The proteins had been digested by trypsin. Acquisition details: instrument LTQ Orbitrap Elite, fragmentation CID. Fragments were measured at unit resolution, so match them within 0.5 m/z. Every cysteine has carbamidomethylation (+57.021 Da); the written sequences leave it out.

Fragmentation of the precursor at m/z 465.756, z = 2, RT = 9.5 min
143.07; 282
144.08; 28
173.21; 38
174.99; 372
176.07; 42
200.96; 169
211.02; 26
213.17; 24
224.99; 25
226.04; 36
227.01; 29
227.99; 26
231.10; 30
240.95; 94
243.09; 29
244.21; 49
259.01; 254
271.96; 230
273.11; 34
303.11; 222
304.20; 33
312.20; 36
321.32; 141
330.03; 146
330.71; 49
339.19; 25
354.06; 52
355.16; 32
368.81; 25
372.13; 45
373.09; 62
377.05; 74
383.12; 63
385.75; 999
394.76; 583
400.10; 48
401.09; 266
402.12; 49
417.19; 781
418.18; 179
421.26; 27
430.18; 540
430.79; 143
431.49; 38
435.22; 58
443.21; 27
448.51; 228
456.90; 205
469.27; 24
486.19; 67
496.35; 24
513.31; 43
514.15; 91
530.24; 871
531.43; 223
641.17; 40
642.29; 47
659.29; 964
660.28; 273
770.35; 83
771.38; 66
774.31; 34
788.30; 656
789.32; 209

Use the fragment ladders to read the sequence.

The neutral mass is 929.497 Da for the 2+ precursor at m/z 465.756.

y ladder, starting at 19.018 for water plus a proton, read from the C-terminus:
y1 174.99: +155.97 = R
y2 303.11: +128.12 = K/Q
y3 417.19: +114.08 = N
y4 530.24: +113.05 = L/I
y5 659.29: +129.05 = E
y6 788.30: +129.01 = E
Interval from the last y ion to the full peptide (MH+): 142.20 = tentatively A + A

b ladder, read from the N-terminal end, beginning with a proton (1.007):
b2 143.07: +142.06 = tentatively A + A
b3 271.96: +128.89 = E
b4 401.09: +129.13 = E
b5 514.15: +113.06 = L/I
Step from the last b ion to MH+ less water: 398.34 = an unassigned stretch

The steps fix {142.06}EELN(K/Q)R, where a mass stands for residues that they leave open. L is written for L/I.

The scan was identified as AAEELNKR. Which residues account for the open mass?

- AA: calculated 142.074, observed 142.06
Whole peptide: calculated 929.493 Da, measured 929.497.

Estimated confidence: confident, 99%
Ion assignments: {"y1": 174.99, "y2": 303.11, "y3": 417.19, "y4": 530.24, "y5": 659.29, "y5++": 330.03, "y6": 788.30, "y6++": 394.76, "y7++": 430.18, "b2": 143.07, "b3": 271.96, "b4": 401.09, "b5": 514.15, "y3-NH3": 400.10, "y4-NH3": 513.31, "y5-NH3": 642.29, "y5-H2O++": 321.32, "y6-H2O": 770.35, "y6-H2O++": 385.75, "b4-H2O": 383.12, "a4": 373.09, "a5": 486.19, "p-H2O++": 456.90, "b4 13C": 402.12, "y3 13C": 418.18, "y4 13C": 531.43, "y5 13C": 660.28, "y6 13C": 789.32}